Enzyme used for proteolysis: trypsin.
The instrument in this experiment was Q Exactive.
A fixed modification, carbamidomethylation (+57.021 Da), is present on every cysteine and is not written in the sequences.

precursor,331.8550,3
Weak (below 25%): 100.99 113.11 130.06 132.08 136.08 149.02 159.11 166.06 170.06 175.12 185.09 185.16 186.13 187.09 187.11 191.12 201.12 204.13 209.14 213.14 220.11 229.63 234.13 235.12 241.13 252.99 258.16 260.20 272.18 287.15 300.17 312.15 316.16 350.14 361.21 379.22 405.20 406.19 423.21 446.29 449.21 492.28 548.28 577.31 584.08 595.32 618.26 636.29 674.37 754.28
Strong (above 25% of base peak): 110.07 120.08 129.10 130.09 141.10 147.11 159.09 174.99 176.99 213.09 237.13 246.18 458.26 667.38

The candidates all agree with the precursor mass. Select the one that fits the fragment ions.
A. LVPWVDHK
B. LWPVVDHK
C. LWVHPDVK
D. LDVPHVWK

It's C: LWVHPDVK. The b and y ion matches total 1 for A, 2 for B, 7 for C and 1 for D.

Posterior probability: 0.99
Ion assignments:
110.07,imm(H)
129.10,y1-H2O
130.09,y1-NH3
147.11,y1
159.09,imm(W)
229.63,y4++
246.18,y2
272.18,a2
300.17,b2
312.15,int. PDV
350.14,int. HPD
361.21,y3
423.21,int. WVH
449.21,int. VHPD
458.26,y4
577.31,y5-H2O
595.32,y5